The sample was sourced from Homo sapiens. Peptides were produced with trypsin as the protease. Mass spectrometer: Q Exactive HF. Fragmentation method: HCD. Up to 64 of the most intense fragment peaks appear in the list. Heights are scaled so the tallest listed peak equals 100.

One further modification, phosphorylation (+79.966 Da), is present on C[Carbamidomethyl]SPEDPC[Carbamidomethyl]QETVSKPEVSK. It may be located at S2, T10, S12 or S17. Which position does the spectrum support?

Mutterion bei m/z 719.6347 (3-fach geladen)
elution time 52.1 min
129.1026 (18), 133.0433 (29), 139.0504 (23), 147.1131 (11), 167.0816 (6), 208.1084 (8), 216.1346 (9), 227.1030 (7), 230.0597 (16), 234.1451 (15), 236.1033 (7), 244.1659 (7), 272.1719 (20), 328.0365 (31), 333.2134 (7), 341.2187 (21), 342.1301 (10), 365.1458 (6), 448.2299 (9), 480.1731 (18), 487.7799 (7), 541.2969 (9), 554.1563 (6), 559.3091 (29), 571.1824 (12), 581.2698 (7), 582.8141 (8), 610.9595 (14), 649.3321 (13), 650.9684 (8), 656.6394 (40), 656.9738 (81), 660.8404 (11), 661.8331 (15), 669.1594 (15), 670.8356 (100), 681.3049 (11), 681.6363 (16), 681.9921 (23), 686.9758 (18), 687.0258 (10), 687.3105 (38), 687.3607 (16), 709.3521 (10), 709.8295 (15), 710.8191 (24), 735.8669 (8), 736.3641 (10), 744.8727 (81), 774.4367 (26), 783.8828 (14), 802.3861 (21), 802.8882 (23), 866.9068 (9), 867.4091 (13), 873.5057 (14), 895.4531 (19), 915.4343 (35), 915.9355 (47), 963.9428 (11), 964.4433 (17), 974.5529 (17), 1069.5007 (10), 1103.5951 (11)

The modification is located at S2, i.e. C[Carbamidomethyl]S[Phospho]PEDPC[Carbamidomethyl]QETVSKPEVSK. The site that agrees with b2 at 328.0365, y13++ at 744.8727 and y16++ at 915.4343 is S2 and not T10. For b2 at 328.0365, y13++ at 744.8727 and y16++ at 915.4343, S2 gives a match and placement on S12 gives none. A fit to b2 at 328.0365, y13++ at 744.8727 and y16++ at 915.4343 is obtained with S2 and not with S17.

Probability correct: 99%
Fragment annotation: y1 at 147.11; y2 at 234.15; y3 at 333.21; y5 at 559.31; y7 at 774.44; y8 at 873.51; y9 at 974.55; y9++ at 487.78; y10 at 1103.60; y13++ at 744.87; y14++ at 802.39; y15++ at 866.91; y16++ at 915.43; b2 at 328.04; b5 at 669.16; y1-H2O at 129.10; y2-H2O at 216.13; y5-H2O at 541.30; y13-H2O++ at 735.87; y13-NH3++ at 736.36; b2-H3PO4 at 230.06; b5-H3PO4 at 571.18; a1 at 133.04; precursor-H3PO4+++ at 686.98; PED internal at 342.13; precursor-H3PO4+++ isotope at 687.31; y14++ isotope at 802.89; y15++ isotope at 867.41; y16++ isotope at 915.94